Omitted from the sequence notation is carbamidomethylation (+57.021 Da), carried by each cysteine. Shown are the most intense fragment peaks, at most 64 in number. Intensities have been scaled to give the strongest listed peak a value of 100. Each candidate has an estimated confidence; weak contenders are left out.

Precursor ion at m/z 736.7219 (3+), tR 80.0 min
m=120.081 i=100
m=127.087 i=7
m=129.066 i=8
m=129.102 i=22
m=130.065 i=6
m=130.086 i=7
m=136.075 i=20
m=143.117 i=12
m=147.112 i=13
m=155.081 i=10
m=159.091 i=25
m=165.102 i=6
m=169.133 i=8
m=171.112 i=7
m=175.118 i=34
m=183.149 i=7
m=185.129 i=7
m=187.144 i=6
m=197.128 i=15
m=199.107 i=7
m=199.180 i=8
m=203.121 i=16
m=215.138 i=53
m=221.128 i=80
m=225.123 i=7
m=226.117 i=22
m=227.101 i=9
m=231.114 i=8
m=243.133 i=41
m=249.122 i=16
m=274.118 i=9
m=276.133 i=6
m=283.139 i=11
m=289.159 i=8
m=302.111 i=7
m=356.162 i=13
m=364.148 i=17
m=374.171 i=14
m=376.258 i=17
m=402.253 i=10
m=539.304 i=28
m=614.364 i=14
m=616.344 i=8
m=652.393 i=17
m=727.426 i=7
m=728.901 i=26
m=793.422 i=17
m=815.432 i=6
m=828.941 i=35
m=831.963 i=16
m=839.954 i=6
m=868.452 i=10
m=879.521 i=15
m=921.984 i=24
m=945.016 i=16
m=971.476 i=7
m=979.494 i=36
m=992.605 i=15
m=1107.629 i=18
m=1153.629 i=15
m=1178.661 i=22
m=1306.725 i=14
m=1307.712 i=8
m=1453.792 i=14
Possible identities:
1. EIMVGPQFQADLNILHLNR | 99%
PTMs: none | Chemical formula: C98H158N28O28S | Calculated mass: 2207.1521 Da | Mass error: -3.7 ppm | Explained intensity: 47% | Bonds covered: 15 of 18 | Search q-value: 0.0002 | Protein's organism: Mus musculus | Measured neutral mass: 2207.144 Da | Residues the ladder does not order: E1-I2, P6-Q7, N13-I14
Ion assignments: Imm-F at 120.081 | internal-GP-CO at 127.087 | internal-GP at 155.081 | y1 at 175.118 | internal-MV-CO at 203.121 | a2 at 215.138 | b2-H2O at 225.123 | internal-PQ at 226.117 | internal-MV at 231.114 | b2 at 243.133 | internal-QF at 276.133 | internal-GPQ at 283.139 | y2 at 289.159 | b3-H2O at 356.162 | b3 at 374.171 | y3 at 402.253 | y4 at 539.304 | y5 at 652.393 | y14++ at 839.954 | y15++ at 868.452 | y7 at 879.521 | y8 at 992.605 | y9 at 1107.629 | y10 at 1178.661 | y11 at 1306.725 | y12 at 1453.792
Likely co-fragmented peptide: TFDWAEFRPIQQALAQER (3+), giving b2 at 249.122 | b3 at 364.148 | y5 at 616.344 | y7 at 815.432 | y10 at 1153.629

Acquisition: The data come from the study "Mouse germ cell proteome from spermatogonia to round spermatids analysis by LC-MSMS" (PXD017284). In terms of species, the sample is from Mus musculus. Recorded for this sample: material: male germ cells; fraction: fraction 4. The proteins underwent trypsin digestion. Mass spectrometer: Q Exactive HF. Fragmentation method: HCD.